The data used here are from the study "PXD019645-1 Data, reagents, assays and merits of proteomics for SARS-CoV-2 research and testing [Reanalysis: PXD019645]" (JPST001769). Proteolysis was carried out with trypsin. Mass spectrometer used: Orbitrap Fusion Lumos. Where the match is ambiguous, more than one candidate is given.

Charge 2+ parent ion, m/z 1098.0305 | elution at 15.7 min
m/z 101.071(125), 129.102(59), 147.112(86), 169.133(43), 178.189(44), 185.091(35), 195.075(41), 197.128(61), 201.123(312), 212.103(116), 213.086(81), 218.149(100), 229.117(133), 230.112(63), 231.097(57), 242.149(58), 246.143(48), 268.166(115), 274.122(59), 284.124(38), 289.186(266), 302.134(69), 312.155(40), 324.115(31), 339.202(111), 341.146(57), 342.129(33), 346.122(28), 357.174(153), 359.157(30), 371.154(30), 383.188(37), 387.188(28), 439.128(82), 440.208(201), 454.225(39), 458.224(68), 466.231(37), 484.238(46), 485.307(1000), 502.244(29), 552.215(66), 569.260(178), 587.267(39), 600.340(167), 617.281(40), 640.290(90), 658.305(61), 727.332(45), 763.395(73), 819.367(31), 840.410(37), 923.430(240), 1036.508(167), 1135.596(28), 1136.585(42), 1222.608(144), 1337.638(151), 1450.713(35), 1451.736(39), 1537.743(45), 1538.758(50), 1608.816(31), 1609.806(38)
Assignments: 147.11 [y1 +K] | 218.15 [y2 +A] | 289.19 [y3 +A] | 485.31 [y5 +PV] | 600.34 [y6 +D] | 763.40 [y7 +Y] | 923.43 [y8 +C(+57.02)] | 1036.51 [y9 +L] | 1135.60 [y10 +V] | 1222.61 [y11 +S] | 1337.64 [y12 +D] | 1450.71 [y13 +L] | 1537.74 [y14 +S] | 229.12 [b2 +DL] | 357.17 [b3 +Q] | 458.22 [b4 +T] | 587.27 [b5 +E] | 658.31 [b6 +A] | 129.10 [y1-18] | 440.21 [b4-18] | 569.26 [b5-18] | 640.29 [b6-18] | 727.33 [b7-18] | 840.41 [b8-18] | 201.12 [a2] | 169.13 [int(PV-28)] | 185.09 [int(DP-28)] | 197.13 [int(PV)] | 212.10 [int(QT-18)] | 213.09 [int(DP)] | 230.11 [int(QT)] | 231.10 [int(TE)] | 242.15 [int(LQ)] | 268.17 [int(PVA)] | 274.12 [int(LC(+57.02))] | 284.12 [int(TEA-18)] | 302.13 [int(TEA)] | 312.16 [int(DPV)] | 339.20 [int(PVAA)] | 341.15 [int(QTE-18)] | 359.16 [int(QTE)] | 383.19 [int(DPVA)] | 387.19 [int(ASLD)] | 439.13 [int(C(+57.02)YD)] | 552.22 [int(LC(+57.02)YD)] | 101.07 [imm(Q)] | 1538.76 [y14 iso1]
Top hit: DLQTEASLDSVLC(+57.02)YDPVAAK
Estimated confidence: 0.99
Elemental formula: C94H151N23O35S | Monoisotopic mass: 2194.0464 Da | Precursor error: +0.0 ppm | Backbone bonds with an ion: 17 of 19 | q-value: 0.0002